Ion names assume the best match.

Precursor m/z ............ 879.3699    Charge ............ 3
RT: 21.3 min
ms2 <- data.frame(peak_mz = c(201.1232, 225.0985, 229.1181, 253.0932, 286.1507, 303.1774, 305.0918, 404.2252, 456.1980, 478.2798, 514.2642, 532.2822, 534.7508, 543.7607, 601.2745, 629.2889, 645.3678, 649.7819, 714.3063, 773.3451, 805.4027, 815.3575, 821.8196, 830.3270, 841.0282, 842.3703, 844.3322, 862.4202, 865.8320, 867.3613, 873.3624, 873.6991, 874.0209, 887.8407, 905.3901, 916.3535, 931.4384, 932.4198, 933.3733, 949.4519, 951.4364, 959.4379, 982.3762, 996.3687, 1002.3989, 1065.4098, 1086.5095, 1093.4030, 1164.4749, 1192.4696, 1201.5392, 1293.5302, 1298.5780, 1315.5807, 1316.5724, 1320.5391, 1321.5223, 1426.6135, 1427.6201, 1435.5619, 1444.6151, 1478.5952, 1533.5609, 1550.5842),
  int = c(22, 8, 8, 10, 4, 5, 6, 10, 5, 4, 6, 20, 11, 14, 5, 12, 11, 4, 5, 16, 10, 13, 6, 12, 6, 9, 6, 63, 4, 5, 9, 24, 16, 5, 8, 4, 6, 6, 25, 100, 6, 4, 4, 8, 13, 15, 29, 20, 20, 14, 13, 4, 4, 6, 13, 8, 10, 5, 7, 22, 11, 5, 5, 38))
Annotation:
ion	m/z
a2	201.12
internal-HS	225.10
b2	229.12
internal-DH	253.09
y2-NH3	286.15
y2	303.18
internal-SGC(cam)	305.09
y3	404.23
b4	514.26
y4	532.28
y9-H2O^2	534.75
y9^2	543.76
y10^2	601.27
b5	629.29
y5	645.37
y11-H2O^2	649.78
y12-NH3^2	714.31
b7	773.35
y6	805.40
y21^3	841.03
b14^2	844.33
y7	862.42
prec-H2O^3	873.36
prec-NH3^3	873.70
b15^2	887.84
b16^2	916.35
y8-H2O	931.44
y8-NH3	932.42
b8	933.37
y8	949.45
b17^2	996.37
a9	1065.41
y9	1086.51
b9	1093.40
a10	1164.47
b10	1192.47
y10	1201.54
y11	1316.57
b11	1320.54
y12-H2O	1426.61
y12-H2O 13C	1427.62
b12	1435.56
y12	1444.62
b13-NH3	1533.56
b13	1550.58
Peptide: DLERDSGC(cam)C(cam)VQN(deam)DHSGC(cam)IQTQR
ID confidence: 70%
Not ruled out: DLERDSGC(cam)C(cam)VQ(deam)NDHSGC(cam)IQTQR (30%)
Positional isomers that this scan does not fully resolve.
Source protein: Inactive rhomboid protein 2 (RHBDF2, Q6PJF5)
Residues: 492-513
Organism: Homo sapiens

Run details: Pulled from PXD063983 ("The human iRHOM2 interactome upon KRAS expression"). The sample was taken from Homo sapiens. Anti-HA immunoprecipitation from DDM RIPA lysates; on-bead urea denaturation, TCEP/chloroacetamide, LysC/trypsin digest, HLB desalting; nanoLC C18 50 cm, 60 min gradient, Q Exactive DDA top10 HCD. Recorded for this sample: material: cells (anti-HA immunoprecipitate); genotype: HA-iRhom2 wild type; treatment: KRAS G12V expression; medium: DMEM high glucose with 10% FBS; extract: anti-HA pull-down, on-bead tryptic digest. Protein digestion was performed with trypsin. MS2 spectra: HCD, acquired on Q Exactive.